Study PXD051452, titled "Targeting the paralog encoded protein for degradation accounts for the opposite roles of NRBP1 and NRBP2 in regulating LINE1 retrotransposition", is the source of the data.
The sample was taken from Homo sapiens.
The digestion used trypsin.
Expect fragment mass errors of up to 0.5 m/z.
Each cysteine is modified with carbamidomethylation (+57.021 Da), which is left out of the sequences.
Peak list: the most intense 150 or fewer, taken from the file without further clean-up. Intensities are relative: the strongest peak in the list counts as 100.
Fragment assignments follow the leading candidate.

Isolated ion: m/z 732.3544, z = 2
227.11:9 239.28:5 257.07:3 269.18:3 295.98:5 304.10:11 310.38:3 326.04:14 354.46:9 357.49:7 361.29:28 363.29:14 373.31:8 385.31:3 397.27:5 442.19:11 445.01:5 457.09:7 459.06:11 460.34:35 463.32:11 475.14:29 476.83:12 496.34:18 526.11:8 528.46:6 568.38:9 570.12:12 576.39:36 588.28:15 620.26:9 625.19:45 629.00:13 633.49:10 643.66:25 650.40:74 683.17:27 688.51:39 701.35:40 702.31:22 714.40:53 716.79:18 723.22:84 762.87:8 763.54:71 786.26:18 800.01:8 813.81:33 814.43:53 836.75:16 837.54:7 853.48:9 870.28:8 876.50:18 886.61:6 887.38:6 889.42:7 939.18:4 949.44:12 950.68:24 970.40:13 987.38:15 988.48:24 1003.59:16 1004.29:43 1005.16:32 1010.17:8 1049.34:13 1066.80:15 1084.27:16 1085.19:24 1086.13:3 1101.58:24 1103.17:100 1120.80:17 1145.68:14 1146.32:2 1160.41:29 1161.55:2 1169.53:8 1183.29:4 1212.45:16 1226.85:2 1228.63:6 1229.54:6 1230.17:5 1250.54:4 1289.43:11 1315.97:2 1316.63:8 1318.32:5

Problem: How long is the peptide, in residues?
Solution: The peptide is 12 residues long.

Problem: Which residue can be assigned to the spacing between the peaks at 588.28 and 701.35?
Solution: Difference 113.07, in line with leucine or isoleucine (L/I) (residue mass 113.08).

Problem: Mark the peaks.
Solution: 304.10: y2, 361.29: y3, 460.34: y4, 650.40: y5, 763.54: y6, 876.50: y7, 1120.80: y9, 625.19: y10^2, 459.06: b4, 588.28: b5, 701.35: b6, 814.43: b7, 1004.29: b8, 1160.41: b10, 988.48: y8-NH3, 326.04: b3-H2O, 570.12: b5-H2O, 442.19: y4-H2O or b4-NH3, 723.22: prec-H2O^2, 702.31: b6 iso1, 1005.16: b8 iso1, 1161.55: b10 iso1

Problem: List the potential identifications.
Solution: DVEDEILW[+3.9949]VGER
Probability: 90%